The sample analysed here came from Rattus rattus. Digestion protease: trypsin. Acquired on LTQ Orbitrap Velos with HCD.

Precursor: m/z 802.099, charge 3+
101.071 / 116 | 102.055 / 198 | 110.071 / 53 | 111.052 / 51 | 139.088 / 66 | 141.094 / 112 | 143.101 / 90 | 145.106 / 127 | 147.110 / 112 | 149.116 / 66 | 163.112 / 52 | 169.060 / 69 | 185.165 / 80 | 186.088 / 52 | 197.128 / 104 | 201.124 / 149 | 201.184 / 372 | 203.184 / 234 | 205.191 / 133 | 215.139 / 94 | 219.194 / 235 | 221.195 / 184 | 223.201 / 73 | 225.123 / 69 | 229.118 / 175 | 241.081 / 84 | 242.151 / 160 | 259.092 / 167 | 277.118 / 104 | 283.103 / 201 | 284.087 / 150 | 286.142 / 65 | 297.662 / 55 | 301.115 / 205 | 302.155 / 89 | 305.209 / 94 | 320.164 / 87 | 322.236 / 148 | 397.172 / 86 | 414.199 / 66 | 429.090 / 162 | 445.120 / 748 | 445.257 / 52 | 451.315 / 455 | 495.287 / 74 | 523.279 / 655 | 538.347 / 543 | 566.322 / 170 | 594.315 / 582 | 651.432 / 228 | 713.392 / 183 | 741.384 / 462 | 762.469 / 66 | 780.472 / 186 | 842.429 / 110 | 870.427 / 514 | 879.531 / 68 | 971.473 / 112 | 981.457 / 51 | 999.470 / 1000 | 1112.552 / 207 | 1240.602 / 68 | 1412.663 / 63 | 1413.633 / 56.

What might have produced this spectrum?
(+304.21)-W(+31.99)AFEELQGDLVELSK(+304.21) (90%)

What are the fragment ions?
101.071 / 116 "immonium Q" | 102.055 / 198 "immonium E" | 110.071 / 53 "?" | 111.052 / 51 "?" | 139.088 / 66 "?" | 141.094 / 112 "?" | 143.101 / 90 "?" | 145.106 / 127 "?" | 147.110 / 112 "?" | 149.116 / 66 "?" | 163.112 / 52 "?" | 169.060 / 69 "?" | 185.165 / 80 "?" | 186.088 / 52 "int. QG" | 197.128 / 104 "?" | 201.124 / 149 "int. LS" | 201.184 / 372 "?" | 203.184 / 234 "?" | 205.191 / 133 "?" | 215.139 / 94 "?" | 219.194 / 235 "?" | 221.195 / 184 "?" | 223.201 / 73 "?" | 225.123 / 69 "?" | 229.118 / 175 "int. DL" | 241.081 / 84 "int. EE-H2O" | 242.151 / 160 "int. LQ" | 259.092 / 167 "int. EE" | 277.118 / 104 "int. FE" | 283.103 / 201 "?" | 284.087 / 150 "?" | 286.142 / 65 "int. GDL" | 297.662 / 55 "?" | 301.115 / 205 "int. QGD" | 302.155 / 89 "?" | 305.209 / 94 "tag ion" | 320.164 / 87 "?" | 322.236 / 148 "?" | 397.172 / 86 "?" | 414.199 / 66 "int. LQGD" | 429.090 / 162 "?" | 445.120 / 748 "?" | 445.257 / 52 "?" | 451.315 / 455 "y1" | 495.287 / 74 "a1" | 523.279 / 655 "b1" | 538.347 / 543 "y2" | 566.322 / 170 "a2" | 594.315 / 582 "b2" | 651.432 / 228 "y3" | 713.392 / 183 "a3" | 741.384 / 462 "b3" | 762.469 / 66 "y4-H2O" | 780.472 / 186 "y4" | 842.429 / 110 "a4" | 870.427 / 514 "b4" | 879.531 / 68 "y5" | 971.473 / 112 "a5" | 981.457 / 51 "b5-H2O" | 999.470 / 1000 "b5" | 1112.552 / 207 "b6" | 1240.602 / 68 "b7" | 1412.663 / 63 "b9" | 1413.633 / 56 "?".

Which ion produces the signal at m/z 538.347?
Ion: y2. m/z: 538.347. Corresponds to the last 2 residues (SK), charge 1+.

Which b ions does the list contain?
b1, b2, b3, b4, b5, b6, b7 and b9.